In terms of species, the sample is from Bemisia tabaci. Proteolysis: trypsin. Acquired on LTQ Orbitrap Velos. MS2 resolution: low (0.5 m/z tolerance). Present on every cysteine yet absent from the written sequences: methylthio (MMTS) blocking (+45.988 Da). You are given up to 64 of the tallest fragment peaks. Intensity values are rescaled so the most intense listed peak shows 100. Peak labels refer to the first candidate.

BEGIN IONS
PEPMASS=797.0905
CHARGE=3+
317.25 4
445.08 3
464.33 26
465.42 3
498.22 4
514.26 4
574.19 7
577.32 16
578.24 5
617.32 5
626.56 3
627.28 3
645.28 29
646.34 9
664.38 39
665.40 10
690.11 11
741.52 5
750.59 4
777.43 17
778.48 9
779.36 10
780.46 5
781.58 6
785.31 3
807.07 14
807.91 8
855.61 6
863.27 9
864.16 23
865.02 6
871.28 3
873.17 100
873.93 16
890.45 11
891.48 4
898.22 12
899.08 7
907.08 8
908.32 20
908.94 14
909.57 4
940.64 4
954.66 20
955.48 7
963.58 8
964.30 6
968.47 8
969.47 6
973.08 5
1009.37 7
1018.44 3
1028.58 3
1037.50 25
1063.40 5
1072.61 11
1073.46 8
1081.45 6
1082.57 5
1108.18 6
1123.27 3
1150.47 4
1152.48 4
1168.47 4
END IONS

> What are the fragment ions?
317.25	y3
464.33	y4
577.32	y5
664.38	y6
777.43	y7
890.45	y8
873.17	y16++
908.32	y17++
973.08	y18++
574.19	b5
645.28	b6
807.07	b15++
907.08	b17++
963.58	b18++
1072.61	b20++
1108.18	b21++
898.22	b17-H2O++
954.66	b18-H2O++
617.32	a6
1037.50	y19++ or b19++
465.42	y4 13C
578.24	y5 13C
665.40	y6 13C
778.48	y7 13C
891.48	y8 13C

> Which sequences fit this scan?
AMLEEAPGPINFTQLLSLFAAR (prob. 0.99)

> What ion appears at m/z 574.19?
The peak at m/z 574.19 is b5: the first 5 residues (AMLEE), charge 1+.